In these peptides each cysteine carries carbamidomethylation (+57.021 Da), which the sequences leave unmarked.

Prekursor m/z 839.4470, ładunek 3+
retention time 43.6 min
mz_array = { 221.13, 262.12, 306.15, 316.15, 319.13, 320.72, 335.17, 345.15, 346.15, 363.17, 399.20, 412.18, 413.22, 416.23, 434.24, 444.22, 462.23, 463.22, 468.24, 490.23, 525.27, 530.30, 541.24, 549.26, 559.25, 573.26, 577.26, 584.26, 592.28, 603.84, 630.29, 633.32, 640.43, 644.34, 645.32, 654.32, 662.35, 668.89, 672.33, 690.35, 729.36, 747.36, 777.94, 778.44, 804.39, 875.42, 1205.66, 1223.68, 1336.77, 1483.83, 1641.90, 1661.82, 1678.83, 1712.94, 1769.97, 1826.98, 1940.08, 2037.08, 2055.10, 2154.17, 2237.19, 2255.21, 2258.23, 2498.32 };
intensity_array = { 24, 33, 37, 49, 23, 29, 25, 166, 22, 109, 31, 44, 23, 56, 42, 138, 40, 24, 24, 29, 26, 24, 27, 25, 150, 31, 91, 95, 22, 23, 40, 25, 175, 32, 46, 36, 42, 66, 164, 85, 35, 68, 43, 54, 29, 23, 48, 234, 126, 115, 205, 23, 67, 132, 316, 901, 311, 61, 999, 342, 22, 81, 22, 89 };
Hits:
* GGFTVDLGGASAFLPGSQVDIRPVR (0.99)
Mods: none; Molecular formula: C112H178N32O34; Monoisotopic mass: 2515.3183 Da; Error: +0.3 ppm; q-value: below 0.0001; Protein match: 30S ribosomal protein S1 (CCNA_03702, A0A0H3CCW5); Organism: Caulobacter vibrioides; Neutral mass: 2515.319 Da; Stretches of unproven order: G1-F3, P15-D20, I21-R25
Fragment matches:
- y20, 2055.10
- y18, 1826.98
- y21, 2154.17
- y17, 1769.97
- y19, 1940.08
- y11, 1223.68
- y15, 1641.90
- y5, 640.43
- b4-H2O, 345.15
- b7-H2O, 672.33
- b6-H2O, 559.25
- b5-H2O, 444.22
- y16, 1712.94
- y12, 1336.77
- y13, 1483.83
- b4, 363.17
- PGSQVD internal, 584.26
- b6, 577.26
- b7, 690.35
- y22, 2255.21
- b8, 747.36
- y12 2+, 668.89
- y20-H2O, 2037.08
- TVD internal, 316.15
- y11-H2O, 1205.66
- y14 2+, 777.94
- a5, 434.24
- a7, 662.35
- b5, 462.23
- GFT internal, 306.15
- b8-H2O, 729.36
- b3, 262.12
- y5 2+, 320.72
- b9, 804.39
- a4, 335.17
- a6, 549.26
- FTVD internal, 463.22
- b10, 875.42
- y22-H2O, 2237.19

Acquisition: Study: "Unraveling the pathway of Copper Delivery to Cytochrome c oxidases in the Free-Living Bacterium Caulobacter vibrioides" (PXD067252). Organism: Caulobacter vibrioides NA1000. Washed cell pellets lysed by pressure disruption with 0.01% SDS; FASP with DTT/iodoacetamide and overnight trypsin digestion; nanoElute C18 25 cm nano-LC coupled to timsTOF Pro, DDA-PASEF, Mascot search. Recorded for this sample: strain: NA1000; material: whole cells. Digested with trypsin. For these measurements the instrument was timsTOF Pro.